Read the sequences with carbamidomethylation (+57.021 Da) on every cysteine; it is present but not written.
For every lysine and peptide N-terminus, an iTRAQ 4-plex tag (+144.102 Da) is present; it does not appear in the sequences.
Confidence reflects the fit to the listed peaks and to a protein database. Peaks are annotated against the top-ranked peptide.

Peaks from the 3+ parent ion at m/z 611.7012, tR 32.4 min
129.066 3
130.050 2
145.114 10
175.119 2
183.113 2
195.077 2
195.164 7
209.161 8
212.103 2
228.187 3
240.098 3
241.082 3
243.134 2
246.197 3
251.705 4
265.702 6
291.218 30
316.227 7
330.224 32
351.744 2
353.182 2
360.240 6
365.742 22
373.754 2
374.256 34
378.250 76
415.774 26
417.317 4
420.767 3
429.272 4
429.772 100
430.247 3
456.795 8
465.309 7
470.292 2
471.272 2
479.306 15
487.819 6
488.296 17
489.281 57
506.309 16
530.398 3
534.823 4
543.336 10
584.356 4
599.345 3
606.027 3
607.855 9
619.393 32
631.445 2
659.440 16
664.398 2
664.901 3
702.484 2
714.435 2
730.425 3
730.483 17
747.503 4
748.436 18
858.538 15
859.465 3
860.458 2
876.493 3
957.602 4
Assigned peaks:
  291.218 y1
  378.250 y2
  506.309 y3
  619.393 y4
  748.436 y5
  876.493 y6
  417.317 b1
  209.161 b1++
  530.398 b2
  265.702 b2++
  659.440 b3
  330.224 b3++
  730.483 b4
  365.742 b4++
  858.538 b5
  429.772 b5++
  957.602 b6
  479.306 b6++
  543.336 b7++
  607.855 b8++
  664.398 b9++
  360.240 y2-H2O
  488.296 y3-H2O
  489.281 y3-NH3
  730.425 y5-H2O
  859.465 y6-NH3
  430.247 y6-NH3++
  420.767 b5-H2O++
  470.292 b6-H2O++
  534.823 b7-NH3++
  599.345 b8-NH3++
  631.445 a3
  702.484 a4
  606.027 precursor-NH3+++
  243.134 internal LE
  664.901 b9++ iso1
Leading candidate: KLEAQVQELQSK (confidence 0.99)
Elemental formula: C72[13C]9H141N20[15N]3O24 | Precursor error: +4.6 ppm | Matched intensity: 78% | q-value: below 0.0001 | From protein: Myosin-11 (MYH11, P35749) | Order not fixed by the main ion series: none

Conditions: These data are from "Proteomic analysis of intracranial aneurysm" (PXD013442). The material is from Homo sapiens. The sample: material: brain vessel tissue; groups in itraq mix: control and three intracranial aneurysm subgroups (pooled). The sample was digested using trypsin. The instrument was LTQ Orbitrap, and the fragmentation method was HCD.